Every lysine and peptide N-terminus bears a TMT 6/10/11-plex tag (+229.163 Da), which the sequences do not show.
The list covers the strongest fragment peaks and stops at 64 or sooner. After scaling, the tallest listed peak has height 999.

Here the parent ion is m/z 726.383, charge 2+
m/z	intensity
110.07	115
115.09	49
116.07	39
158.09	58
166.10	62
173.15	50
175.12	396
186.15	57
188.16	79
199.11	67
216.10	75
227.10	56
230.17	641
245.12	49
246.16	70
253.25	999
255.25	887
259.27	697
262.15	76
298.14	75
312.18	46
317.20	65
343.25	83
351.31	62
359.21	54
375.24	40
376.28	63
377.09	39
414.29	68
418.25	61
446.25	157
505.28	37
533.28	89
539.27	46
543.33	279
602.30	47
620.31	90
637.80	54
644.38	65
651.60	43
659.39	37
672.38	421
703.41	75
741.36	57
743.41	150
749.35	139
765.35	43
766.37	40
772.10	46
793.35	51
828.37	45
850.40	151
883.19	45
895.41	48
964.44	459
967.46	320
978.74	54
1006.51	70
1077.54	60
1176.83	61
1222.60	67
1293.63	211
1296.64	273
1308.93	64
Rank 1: SESSETNIISR - 99%
Mods: only the fixed ones | Chemical formula: C56[13C]4H103N16[15N]O24 | Calculated mass: 1450.7466 Da | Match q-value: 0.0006 | Measured neutral mass: 1450.751 Da | Order not fixed by the main ion series: none
Peaks accounted for:
110.07	115	n/a
115.09	49	n/a
116.07	39	n/a
158.09	58	y1-NH3
166.10	62	n/a
173.15	50	n/a
175.12	396	y1
186.15	57	n/a
188.16	79	n/a
199.11	67	n/a
216.10	75	n/a
227.10	56	n/a
230.17	641	tag ion
245.12	49	y2-NH3
246.16	70	n/a
253.25	999	n/a
255.25	887	n/a
259.27	697	n/a
262.15	76	y2
298.14	75	n/a
312.18	46	n/a
317.20	65	b1
343.25	83	n/a
351.31	62	n/a
359.21	54	n/a
375.24	40	y3
376.28	63	n/a
377.09	39	n/a
414.29	68	n/a
418.25	61	a2
446.25	157	b2
505.28	37	a3
533.28	89	b3
539.27	46	n/a
543.33	279	n/a
602.30	47	b4-H2O
620.31	90	b4
637.80	54	n/a
644.38	65	n/a
651.60	43	n/a
659.39	37	n/a
672.38	421	n/a
703.41	75	y6
741.36	57	n/a
743.41	150	n/a
749.35	139	b5
765.35	43	n/a
766.37	40	n/a
772.10	46	n/a
793.35	51	n/a
828.37	45	n/a
850.40	151	b6
883.19	45	n/a
895.41	48	n/a
964.44	459	b7
967.46	320	n/a
978.74	54	n/a
1006.51	70	y9
1077.54	60	n/a
1176.83	61	n/a
1222.60	67	n/a
1293.63	211	n/a
1296.64	273	n/a
1308.93	64	n/a

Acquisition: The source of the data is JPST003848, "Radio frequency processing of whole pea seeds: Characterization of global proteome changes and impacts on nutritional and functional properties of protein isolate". Species: Lathyrus oleraceus subsp. oleraceus. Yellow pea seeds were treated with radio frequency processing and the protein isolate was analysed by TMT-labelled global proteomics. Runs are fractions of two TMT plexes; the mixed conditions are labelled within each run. Experimental condition: material: seed protein isolate. The protein sample was treated with trypsin for digestion. Run on Q Exactive.